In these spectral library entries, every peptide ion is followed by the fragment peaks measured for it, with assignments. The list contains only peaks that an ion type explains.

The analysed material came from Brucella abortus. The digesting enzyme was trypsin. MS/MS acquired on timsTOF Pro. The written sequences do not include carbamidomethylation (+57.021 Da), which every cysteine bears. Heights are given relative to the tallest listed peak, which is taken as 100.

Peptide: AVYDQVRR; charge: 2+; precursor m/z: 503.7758
279.676 4% y4^2+;
410.211 1% y6-NH3^2+;
418.721 4% y6^2+;
430.289 2% y3;
468.263 3% y7^2+;
541.321 3% y4-NH3;
656.348 4% y5-NH3;
673.386 2% y5;
819.413 8% y6-NH3;
836.439 5% y6;
1006.546 100% prec
P(correct): 99%